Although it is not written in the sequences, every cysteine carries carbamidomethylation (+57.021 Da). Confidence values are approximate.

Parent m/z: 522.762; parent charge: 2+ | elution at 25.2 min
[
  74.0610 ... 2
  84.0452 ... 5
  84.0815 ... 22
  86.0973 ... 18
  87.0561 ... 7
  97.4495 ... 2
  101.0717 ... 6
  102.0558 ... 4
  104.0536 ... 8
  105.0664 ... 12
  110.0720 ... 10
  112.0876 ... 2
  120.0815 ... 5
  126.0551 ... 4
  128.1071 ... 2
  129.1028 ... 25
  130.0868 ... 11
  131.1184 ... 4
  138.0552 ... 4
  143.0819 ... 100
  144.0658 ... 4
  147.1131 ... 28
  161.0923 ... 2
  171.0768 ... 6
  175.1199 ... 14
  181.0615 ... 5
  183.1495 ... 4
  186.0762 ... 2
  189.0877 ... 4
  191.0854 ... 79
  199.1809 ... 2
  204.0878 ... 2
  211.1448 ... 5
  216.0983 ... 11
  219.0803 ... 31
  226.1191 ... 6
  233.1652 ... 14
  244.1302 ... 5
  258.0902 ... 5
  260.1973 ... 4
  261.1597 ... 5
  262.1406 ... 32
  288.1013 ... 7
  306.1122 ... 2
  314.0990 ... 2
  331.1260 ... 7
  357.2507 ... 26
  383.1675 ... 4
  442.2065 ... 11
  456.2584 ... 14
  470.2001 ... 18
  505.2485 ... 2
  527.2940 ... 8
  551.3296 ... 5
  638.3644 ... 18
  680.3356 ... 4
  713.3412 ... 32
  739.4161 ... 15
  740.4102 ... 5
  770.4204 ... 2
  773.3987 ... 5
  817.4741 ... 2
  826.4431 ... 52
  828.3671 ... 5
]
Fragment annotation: y1 = 147.1131; y2 = 260.1973; y3 = 357.2507; y5 = 551.3296; y6 = 638.3644; y7 = 739.4161; y8 = 826.4431; b2 = 219.0803; b3 = 306.1122; y1-H2O = 129.1028; y1-NH3 = 130.0868; b3-H2O = 288.1013; a2 = 191.0854; internal ST-CO = 161.0923; internal ST-H2O = 171.0768; internal PI-CO = 183.1495; internal ST = 189.0877; internal PI = 211.1448; internal TSGH = 383.1675; imm. T = 74.0610; imm. K-NH3 = 84.0815; imm. L/I = 86.0973; imm. M = 104.0536; imm. H = 110.0720
What it could be:
- SMSTSGHPIK: very high, 99%
PTMs: none
Monoisotopic mass: 1043.5070 Da
Explained intensity: 50%
Precursor neutral mass: 1043.509 Da
Order taken from the database: S1-M2, G6-H7

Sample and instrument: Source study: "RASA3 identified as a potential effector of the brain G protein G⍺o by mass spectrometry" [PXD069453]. The sample analysed here came from Mus musculus. Experimental condition: material: whole brain lysate immunoprecipitate; treatment: anti-Gαo IP, GDP; dose: 100 µM nucleotide; extract: gel plug in-gel tryptic digest. Proteins were digested with trypsin. Recorded on Q Exactive Plus.